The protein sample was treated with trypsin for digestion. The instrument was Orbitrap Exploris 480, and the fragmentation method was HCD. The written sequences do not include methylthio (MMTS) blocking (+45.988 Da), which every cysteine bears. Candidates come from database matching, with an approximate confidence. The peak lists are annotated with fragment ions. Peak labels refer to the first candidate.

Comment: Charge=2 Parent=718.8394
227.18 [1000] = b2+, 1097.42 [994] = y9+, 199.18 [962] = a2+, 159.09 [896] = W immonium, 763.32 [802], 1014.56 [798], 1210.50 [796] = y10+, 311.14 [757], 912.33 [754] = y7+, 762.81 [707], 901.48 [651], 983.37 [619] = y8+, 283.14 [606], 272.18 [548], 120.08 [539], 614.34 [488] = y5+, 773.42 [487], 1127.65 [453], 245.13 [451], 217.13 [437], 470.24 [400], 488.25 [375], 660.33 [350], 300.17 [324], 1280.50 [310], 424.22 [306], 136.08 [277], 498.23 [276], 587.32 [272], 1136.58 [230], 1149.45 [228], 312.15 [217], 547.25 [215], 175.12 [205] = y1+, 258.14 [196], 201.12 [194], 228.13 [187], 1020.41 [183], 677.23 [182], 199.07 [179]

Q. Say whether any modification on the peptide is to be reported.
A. No modifications to list.

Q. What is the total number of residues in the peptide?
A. 12 residues long.

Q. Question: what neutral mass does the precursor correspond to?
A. 1435.664 Da [(m/z − 1.00728) × 2].

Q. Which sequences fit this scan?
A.
1. ILLNACCPGWVR	99%
Probable co-eluting peptide: FYIIQLLEEGGR (2+), giving b2+ 311.14, b3+ 424.22, y5+ 547.25, y6+ 660.33, y7+ 773.42, y8+ 901.48, y9+ 1014.56, y10+ 1127.65